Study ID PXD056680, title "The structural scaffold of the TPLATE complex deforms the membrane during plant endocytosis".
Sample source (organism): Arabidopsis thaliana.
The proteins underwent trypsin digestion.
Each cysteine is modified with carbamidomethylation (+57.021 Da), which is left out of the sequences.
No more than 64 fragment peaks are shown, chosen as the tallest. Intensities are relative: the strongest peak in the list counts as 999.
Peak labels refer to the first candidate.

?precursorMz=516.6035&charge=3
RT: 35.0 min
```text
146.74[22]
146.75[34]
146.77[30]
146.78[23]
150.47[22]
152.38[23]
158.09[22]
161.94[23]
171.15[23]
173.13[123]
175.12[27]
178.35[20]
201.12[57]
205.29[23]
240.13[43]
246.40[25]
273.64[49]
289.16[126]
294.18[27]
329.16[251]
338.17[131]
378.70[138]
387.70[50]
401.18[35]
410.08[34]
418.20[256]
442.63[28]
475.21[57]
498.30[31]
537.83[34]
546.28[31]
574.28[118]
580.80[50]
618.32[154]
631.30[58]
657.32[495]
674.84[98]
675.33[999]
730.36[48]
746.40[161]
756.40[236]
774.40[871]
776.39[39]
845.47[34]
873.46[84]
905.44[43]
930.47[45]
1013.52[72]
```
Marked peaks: 175.12 = y1; 546.28 = y4; 273.64 = y4++; 675.33 = y5; 338.17 = y5++; 774.40 = b6; 387.70 = b6++; 873.46 = b7; 158.09 = y1-NH3; 657.32 = y5-H2O; 329.16 = y5-H2O++; 756.40 = y6-H2O; 378.70 = b6-H2O++; 746.40 = a6
Shortlist:
1. RDFLNQVEEELR, probability 40%
Observed mass: 1546.789 Da